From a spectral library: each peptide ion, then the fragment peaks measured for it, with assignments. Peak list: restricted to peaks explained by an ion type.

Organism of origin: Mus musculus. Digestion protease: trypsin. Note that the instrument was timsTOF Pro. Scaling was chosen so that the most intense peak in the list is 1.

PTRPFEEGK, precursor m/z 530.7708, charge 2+
- [199.107] 0.104 = b2
- [338.179] 0.129 = b3-17
- [429.209] 0.118 = b7(2+)
- [599.324] 0.097 = b5
- [700.379] 0.203 = a6
- [706.333] 0.084 = y6
- [728.371] 0.805 = b6
- [829.418] 1.000 = a7
- [857.416] 0.217 = b7
- [862.456] 0.103 = y7
- [914.445] 0.615 = b8
- [946.466] 0.149 = y8-17
- [963.490] 0.554 = y8
Reliability: secure

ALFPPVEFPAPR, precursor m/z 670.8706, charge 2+
- [245.126] 0.027 = int FP
- [294.182] 0.017 = int PPV
- [332.195] 0.023 = b3
- [343.204] 0.015 = y3
- [440.261] 0.028 = y4
- [526.301] 0.035 = b5
- [570.290] 0.014 = y10-17(2+)
- [578.811] 0.032 = y10(2+)
- [661.859] 0.028 = p-18(2+)
- [698.375] 0.012 = y6-18
- [716.381] 0.018 = y6
- [815.434] 0.063 = y7
- [912.495] 0.451 = y8
- [1009.541] 1.000 = y9
- [1069.562] 0.015 = b10
Reliability: secure

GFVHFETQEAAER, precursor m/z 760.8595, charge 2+
- [413.225] 0.034 = a4
- [441.218] 0.032 = b4
- [446.237] 0.017 = y4
- [538.246] 0.013 = b9(2+)
- [588.291] 0.010 = b5
- [658.811] 0.026 = y11(2+)
- [703.339] 0.025 = y6
- [717.347] 0.012 = b6
- [751.863] 0.028 = p-18(2+)
- [804.382] 0.048 = y7
- [933.422] 0.123 = y8
- [1080.495] 0.156 = y9
- [1146.515] 0.013 = b10
- [1217.547] 0.265 = b11
- [1520.707] 1.000 = p
Reliability: secure